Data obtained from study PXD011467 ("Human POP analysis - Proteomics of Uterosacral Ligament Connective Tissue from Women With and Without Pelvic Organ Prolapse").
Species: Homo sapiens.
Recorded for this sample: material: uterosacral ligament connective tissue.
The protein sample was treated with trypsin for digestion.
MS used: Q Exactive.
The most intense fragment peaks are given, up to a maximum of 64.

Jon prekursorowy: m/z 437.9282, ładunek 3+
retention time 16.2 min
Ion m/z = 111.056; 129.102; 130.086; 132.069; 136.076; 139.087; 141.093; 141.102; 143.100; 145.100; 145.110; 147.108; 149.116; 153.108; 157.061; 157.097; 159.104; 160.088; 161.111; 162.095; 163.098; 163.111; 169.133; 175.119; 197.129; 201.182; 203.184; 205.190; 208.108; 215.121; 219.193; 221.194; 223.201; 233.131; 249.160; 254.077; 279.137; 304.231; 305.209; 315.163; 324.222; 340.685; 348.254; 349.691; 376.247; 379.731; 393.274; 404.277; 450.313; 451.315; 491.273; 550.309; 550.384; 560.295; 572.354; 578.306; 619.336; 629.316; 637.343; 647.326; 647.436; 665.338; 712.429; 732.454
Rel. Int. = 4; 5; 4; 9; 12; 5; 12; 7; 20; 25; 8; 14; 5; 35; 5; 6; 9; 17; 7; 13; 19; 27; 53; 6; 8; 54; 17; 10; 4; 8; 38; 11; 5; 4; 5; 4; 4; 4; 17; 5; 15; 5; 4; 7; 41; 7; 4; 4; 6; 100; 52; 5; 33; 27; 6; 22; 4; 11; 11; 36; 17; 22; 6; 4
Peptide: (itraq8)-ADSSPVK(itraq8)
ID confidence: 0.99
Cleavages seen: 6 of 6 | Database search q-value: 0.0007 | Measured neutral mass: 1310.763 Da
Matched peaks: [(451.315, "y1"), (550.384, "y2"), (647.436, "y3"), (324.222, "y3(2+)"), (376.247, "b1"), (491.273, "b2"), (578.306, "b3"), (665.338, "b4"), (560.295, "b3-18"), (647.326, "b4-18"), (348.254, "a1"), (550.309, "a3"), (637.343, "a4"), (305.209, "cleaved tag")]